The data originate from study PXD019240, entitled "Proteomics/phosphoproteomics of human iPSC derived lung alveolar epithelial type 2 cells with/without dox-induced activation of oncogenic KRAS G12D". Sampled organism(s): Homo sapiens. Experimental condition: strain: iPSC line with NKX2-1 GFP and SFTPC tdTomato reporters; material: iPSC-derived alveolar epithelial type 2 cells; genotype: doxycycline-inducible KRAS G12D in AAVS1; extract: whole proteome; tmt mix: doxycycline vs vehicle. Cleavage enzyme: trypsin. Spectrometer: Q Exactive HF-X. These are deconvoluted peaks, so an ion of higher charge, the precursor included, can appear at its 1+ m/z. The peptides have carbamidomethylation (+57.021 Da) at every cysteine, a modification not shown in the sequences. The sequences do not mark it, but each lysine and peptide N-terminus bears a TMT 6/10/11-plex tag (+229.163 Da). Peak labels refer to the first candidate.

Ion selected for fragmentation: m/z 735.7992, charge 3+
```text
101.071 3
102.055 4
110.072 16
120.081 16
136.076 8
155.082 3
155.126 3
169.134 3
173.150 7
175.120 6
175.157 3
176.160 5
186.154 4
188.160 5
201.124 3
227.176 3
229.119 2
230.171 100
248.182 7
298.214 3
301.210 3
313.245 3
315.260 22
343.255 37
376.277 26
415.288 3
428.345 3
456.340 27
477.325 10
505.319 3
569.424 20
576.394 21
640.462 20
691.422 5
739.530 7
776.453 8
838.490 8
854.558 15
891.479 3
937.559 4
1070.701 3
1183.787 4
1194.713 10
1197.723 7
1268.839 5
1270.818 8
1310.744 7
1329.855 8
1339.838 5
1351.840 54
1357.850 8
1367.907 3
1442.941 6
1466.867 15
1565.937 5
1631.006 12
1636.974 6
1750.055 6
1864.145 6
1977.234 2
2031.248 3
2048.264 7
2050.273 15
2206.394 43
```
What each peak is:
mz,ion
376.277,y1
477.325,y2
576.394,y3
691.422,y4
838.490,y5
937.559,y6
1351.840,y8
1466.867,y9
1565.937,y10
1636.974,y11
1750.055,y12
343.255,b1
456.340,b2
569.424,b3
640.462,b4
739.530,b5
854.558,b6
1268.839,b8
1367.907,b9
315.260,a1
428.345,a2
201.124,internal-VT
227.176,internal-LL
298.214,internal-LLA
415.288,internal-GK
120.081,F immonium
230.171,tag ion
Suggested sequence: ILLAVN(deam)GKVFDVTK [99%]
Elemental formula: C95[13C]12H180N19[15N]3O26; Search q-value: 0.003; Protein: Membrane-associated progesterone receptor component 2 (PGRMC2, O15173); Taxon: Homo sapiens; Order taken from the database: G7-K8